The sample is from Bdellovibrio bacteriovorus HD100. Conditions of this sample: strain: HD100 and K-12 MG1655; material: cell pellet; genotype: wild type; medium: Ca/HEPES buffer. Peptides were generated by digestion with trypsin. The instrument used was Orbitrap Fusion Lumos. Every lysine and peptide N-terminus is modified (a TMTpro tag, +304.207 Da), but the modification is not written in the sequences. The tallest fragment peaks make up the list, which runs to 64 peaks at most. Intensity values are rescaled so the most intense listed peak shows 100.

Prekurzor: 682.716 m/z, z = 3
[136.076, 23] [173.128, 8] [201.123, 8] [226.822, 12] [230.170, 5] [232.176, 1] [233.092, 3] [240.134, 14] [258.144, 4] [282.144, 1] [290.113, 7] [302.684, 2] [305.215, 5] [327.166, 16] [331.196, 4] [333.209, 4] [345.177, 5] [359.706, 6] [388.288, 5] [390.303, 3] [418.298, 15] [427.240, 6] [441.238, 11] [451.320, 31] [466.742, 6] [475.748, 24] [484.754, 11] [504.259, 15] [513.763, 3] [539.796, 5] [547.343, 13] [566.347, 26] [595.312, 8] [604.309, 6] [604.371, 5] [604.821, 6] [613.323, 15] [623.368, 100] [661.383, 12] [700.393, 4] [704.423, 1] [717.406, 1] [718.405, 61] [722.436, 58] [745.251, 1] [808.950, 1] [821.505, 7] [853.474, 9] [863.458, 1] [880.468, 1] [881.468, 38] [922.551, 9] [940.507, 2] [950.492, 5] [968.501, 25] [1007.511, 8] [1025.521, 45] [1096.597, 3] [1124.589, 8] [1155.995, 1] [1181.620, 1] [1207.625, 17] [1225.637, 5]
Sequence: IEGGGYSGVTVVGDK (confidence 0.99)
Chemical formula: C78[13C]14H150N18[15N]4O29; Calculated monoisotopic mass: 2045.1290 Da; Share of listed intensity explained: 75%; Backbone bonds with an ion: 13 of 14; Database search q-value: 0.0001; Measured neutral mass: 2045.126 Da; Order taken from the database: none
Labelled peaks:
| m/z | ion |
|---|---|
| 136.076 | immonium Y |
| 173.128 | int(VT-CO) |
| 201.123 | int(VT) |
| 240.134 | int(GVT-H2O) |
| 258.144 | int(GVT) |
| 305.215 | tag ion |
| 345.177 | int(SGVT) |
| 390.303 | a1 |
| 418.298 | b1 |
| 451.320 | y1 |
| 547.343 | b2 |
| 566.347 | y2 |
| 623.368 | y3 |
| 661.383 | b4 |
| 700.393 | b5-H2O |
| 704.423 | y4-H2O |
| 718.405 | b5 |
| 722.436 | y4 |
| 821.505 | y5 |
| 853.474 | a6 |
| 863.458 | b6-H2O |
| 881.468 | b6 |
| 922.551 | y6 |
| 940.507 | a7 |
| 950.492 | b7-H2O |
| 968.501 | b7 |
| 1007.511 | b8-H2O |
| 1025.521 | b8 |
| 1096.597 | a9 |
| 1124.589 | b9 |
| 1207.625 | b10-H2O |
| 1225.637 | b10 |